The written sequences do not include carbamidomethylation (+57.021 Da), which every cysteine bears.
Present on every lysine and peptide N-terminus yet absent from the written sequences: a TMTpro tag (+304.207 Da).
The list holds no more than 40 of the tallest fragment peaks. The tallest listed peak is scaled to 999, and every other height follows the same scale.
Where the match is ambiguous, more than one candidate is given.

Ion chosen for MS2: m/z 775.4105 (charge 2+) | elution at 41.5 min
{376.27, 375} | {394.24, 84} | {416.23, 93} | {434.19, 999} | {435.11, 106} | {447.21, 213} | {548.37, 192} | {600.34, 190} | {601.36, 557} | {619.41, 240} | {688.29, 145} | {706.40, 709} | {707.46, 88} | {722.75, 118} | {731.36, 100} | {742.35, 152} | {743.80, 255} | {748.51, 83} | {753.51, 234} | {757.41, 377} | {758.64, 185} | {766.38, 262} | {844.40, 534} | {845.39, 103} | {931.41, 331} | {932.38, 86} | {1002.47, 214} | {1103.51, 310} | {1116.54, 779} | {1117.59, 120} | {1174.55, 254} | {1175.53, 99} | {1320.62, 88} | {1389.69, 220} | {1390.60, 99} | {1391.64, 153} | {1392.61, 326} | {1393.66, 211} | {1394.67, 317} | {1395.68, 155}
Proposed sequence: AATASPPTDGTTR
Probability: 99%
Modified residues: only the fixed ones
Theoretical neutral mass: 1548.8068 Da
Error: -0.3 ppm
Matched intensity: 67%
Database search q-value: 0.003
Neutral mass: 1548.806 Da
Cleavage: one end was not made by the enzyme
Identified fragments: 376.27 (b1), 416.23 (y4-H2O), 434.19 (y4), 435.11 (y4 13C), 447.21 (b2), 548.37 (b3), 601.36 (b4-H2O), 619.41 (b4), 688.29 (b5-H2O), 706.40 (b5), 707.46 (b5 13C), 766.38 (prec-H2O^2), 844.40 (y8), 845.39 (y8 13C), 931.41 (y9), 932.38 (y9 13C), 1002.47 (y10), 1103.51 (y11), 1116.54 (b9), 1117.59 (b9 13C), 1174.55 (y12), 1175.53 (y12 13C)

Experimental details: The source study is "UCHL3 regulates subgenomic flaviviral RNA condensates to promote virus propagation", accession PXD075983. Taxon: Homo sapiens. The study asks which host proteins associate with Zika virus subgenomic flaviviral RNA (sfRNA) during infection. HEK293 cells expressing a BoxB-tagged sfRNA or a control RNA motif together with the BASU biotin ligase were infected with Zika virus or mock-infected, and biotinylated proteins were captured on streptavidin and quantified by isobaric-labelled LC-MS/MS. Biotin-labelled proteins captured on streptavidin magnetic beads, eluted by boiling, digested, TMT labelled, peptides fractionated; LC-MS/MS on Q Exactive Orbitrap. Sample conditions: strain: HEK293; material: streptavidin pulldown of cell lysate; extract: biotinylated proteins (BASU proximity labelling, streptavidin enrichment); mixed conditions: ZIKV sfRNA-BoxB or control RNA motif, Zika virus or mock infection. Proteolysis: trypsin. Acquisition details: instrument Q Exactive HF, fragmentation CID. Fragments were measured at unit resolution, so match them within 0.5 m/z.